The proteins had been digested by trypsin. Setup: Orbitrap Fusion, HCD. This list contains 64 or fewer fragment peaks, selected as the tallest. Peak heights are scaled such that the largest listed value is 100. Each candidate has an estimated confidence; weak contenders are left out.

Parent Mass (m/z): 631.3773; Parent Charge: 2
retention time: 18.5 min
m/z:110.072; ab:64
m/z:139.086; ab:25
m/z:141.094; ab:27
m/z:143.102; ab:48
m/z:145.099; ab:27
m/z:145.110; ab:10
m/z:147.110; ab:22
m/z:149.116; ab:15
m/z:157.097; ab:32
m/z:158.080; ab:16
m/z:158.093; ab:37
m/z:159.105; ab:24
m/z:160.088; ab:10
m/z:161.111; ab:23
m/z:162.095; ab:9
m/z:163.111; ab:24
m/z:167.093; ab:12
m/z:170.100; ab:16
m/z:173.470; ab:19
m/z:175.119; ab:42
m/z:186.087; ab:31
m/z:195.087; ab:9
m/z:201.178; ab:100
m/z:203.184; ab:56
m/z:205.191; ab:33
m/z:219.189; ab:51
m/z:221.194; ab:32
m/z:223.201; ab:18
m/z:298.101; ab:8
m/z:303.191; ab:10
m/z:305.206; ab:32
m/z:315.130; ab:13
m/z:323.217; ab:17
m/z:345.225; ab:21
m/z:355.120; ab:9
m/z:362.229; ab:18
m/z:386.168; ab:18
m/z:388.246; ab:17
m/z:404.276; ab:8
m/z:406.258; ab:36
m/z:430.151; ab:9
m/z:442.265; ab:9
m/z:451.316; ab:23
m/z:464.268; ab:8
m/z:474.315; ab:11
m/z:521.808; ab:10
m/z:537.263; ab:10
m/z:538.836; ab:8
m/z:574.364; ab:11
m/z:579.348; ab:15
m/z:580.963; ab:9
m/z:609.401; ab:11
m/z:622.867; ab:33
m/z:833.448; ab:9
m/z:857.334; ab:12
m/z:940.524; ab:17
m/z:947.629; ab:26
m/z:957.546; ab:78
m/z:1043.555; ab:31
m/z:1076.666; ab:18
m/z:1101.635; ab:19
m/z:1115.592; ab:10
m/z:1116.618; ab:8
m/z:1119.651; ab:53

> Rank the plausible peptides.
* NAEAVK[iTRAQ8plex]GLR: very high

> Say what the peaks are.
b7-17 at 957.546; y1 at 175.119; a2 at 158.093; prec-17(2+) at 622.867; b2 at 186.087; y6 at 947.629; y3 at 345.225; y7 at 1076.666; b4 at 386.168; b3 at 315.130; y8(2+) at 574.364; y6(2+) at 474.315; b3-17 at 298.101; y7(2+) at 538.836